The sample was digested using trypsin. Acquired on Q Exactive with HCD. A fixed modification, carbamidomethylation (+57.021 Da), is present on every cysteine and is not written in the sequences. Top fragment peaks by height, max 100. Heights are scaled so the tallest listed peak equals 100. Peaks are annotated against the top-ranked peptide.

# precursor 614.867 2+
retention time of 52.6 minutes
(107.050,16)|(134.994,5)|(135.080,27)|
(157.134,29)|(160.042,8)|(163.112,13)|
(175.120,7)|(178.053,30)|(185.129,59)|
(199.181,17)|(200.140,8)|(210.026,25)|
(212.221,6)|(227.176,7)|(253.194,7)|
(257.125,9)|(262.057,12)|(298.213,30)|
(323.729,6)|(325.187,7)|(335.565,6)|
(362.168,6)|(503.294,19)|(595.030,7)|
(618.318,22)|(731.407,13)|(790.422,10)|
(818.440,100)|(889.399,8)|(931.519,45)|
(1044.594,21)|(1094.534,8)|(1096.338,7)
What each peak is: 175.120 y1, 503.294 y4, 618.318 y5, 731.407 y6, 818.440 y7, 931.519 y8, 1044.594 y9, 185.129 b2, 298.213 b3, 157.134 a2, 199.181 int LL-CO, 227.176 int LL
Call: ALLLSIDQVTR
How sure: 99%
Alternatives: none in contention
Modified residues: none | Molecular formula: C54H97N15O17 | Backbone bonds with an ion: 7 of 10 | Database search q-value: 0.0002 | Stretches of unproven order: A1-L2, Q8-T10